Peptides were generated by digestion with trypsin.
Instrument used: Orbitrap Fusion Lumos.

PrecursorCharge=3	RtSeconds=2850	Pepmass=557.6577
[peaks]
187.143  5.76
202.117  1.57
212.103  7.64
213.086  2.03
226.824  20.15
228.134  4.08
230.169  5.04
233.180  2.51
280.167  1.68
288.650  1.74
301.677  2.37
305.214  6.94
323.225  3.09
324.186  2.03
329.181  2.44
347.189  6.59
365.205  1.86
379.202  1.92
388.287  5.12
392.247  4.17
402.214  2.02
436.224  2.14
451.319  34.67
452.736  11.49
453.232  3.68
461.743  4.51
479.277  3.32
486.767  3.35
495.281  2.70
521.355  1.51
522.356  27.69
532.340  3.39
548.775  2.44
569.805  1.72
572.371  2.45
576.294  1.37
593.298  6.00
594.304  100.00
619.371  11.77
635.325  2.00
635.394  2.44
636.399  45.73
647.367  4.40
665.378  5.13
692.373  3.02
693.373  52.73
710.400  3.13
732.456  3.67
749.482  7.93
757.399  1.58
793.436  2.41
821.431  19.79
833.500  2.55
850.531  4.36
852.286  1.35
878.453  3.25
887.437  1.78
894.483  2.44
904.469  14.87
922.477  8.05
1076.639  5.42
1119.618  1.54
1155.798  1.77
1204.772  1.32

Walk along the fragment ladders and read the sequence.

Precursor m/z = 557.6577, charge = 3+, neutral mass = 1669.951 Da.

y series, C-terminal end first, starting from the mass of water plus a proton (19.018):
y1 451.319: +432.301 = K(+304.21)
y2 522.356: +71.037 = A
y3 636.399: +114.043 = N
y4 749.482: +113.083 = L/I
y5 850.531: +101.049 = T
Last y ion to whole peptide (MH+): 820.43 = an unresolved gap

Here is the b series, read from the N-terminus and starting from a proton (1.007):
b1 392.247: +391.240 = S with the terminal +304.21
b2 479.277: +87.030 = S
b3 594.304: +115.027 = D
b4 693.373: +99.069 = V
b5 821.431: +128.058 = Q
b6 922.477: +101.046 = T

With a calculated mass of 1669.950 Da, [TMTpro]-SSDVQTLNAK[TMTpro] is the matched peptide. Telling L from I takes more than these masses.

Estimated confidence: secure
Peak labels:
m/z 228.134: VQ internal
m/z 305.214: tag ion
m/z 329.181: VQT internal
m/z 392.247: b1
m/z 451.319: y1
m/z 479.277: b2
m/z 522.356: y2
m/z 576.294: b3-H2O
m/z 594.304: b3
m/z 619.371: y3-NH3
m/z 636.399: y3
m/z 665.378: a4
m/z 693.373: b4
m/z 732.456: y4-NH3
m/z 749.482: y4
m/z 793.436: a5
m/z 821.431: b5
m/z 833.500: y5-NH3
m/z 850.531: y5
m/z 894.483: a6
m/z 904.469: b6-H2O
m/z 922.477: b6